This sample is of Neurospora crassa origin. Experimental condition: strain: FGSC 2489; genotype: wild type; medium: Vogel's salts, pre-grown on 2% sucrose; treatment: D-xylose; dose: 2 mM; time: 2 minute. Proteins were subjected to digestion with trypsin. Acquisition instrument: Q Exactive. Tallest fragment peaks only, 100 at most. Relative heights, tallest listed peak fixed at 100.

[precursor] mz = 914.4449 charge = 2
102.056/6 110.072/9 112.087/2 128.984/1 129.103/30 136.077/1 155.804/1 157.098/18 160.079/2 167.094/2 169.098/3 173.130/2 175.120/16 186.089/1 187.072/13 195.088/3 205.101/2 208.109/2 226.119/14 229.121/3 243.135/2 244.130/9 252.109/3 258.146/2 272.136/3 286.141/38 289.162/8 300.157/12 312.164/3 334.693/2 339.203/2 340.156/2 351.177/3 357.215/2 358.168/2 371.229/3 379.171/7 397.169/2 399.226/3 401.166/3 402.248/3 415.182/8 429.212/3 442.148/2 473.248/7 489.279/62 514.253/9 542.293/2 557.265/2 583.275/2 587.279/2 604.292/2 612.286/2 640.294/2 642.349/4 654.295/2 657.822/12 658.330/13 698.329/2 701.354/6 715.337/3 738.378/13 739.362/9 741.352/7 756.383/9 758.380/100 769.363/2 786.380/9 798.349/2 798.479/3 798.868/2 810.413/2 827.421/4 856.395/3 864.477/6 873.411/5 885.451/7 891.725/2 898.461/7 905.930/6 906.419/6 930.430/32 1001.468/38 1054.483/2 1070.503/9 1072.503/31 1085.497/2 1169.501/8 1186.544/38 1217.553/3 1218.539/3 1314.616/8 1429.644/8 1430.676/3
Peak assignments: y(1) 175.120 | y(2) 289.162 | y(3) 402.248 | y(4) 489.279 | y(6) 701.354 | y(7) 758.380 | y(8) 873.411 | y(9) 930.430 | y(10) 1001.468 | y(11) 1072.503 | y(12) 1186.544 | y(13) 1314.616 | y(13)(2+) 657.822 | y(14) 1429.644 | y(14)(2+) 715.337 | b(2) 157.098 | b(3) 286.141 | b(4) 399.226 | b(5) 514.253 | b(6) 642.349 | b(7) 756.383 | b(8) 827.421 | b(9) 898.461 | b(11) 1070.503 | y(2)-NH3 272.136 | y(5)-NH3 587.279 | y(7)-NH3 741.352 | y(8)-NH3 856.395 | y(11)-H2O 1054.483 | y(12)-NH3 1169.501 | b(7)-H2O 738.378 | b(7)-NH3 739.362 | b(8)-NH3 810.413 | b(13)-NH3(2+) 604.292 | a(2) 129.103 | a(3) 258.146 | a(4) 371.229 | parent-NH3(2+) 905.930 | NA internal 186.089 | GE internal 187.072 | EL internal 243.135 | DK internal 244.130 | GEL internal 300.157 | LDK internal 357.215 | GELD internal 415.182 | DKNA internal 429.212 | immonium E 102.056 | immonium R-NH3 112.087
Proposed peptide: VGELDKNAAGDGPDSINR, probability 99%
Modifications: none
Calculated mass: 1826.8759 Da
Precursor error: -0.3 ppm
Share of listed intensity explained: 80%
Bond coverage: 15 of 17
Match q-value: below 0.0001
Protein: Importin subunit alpha (NCU01249, Q1K6K3)
Protein positions: 452-469
Organism: Neurospora crassa
Precursor neutral mass: 1826.875 Da
Residues whose order the peaks leave open: V1-G2, P13-D14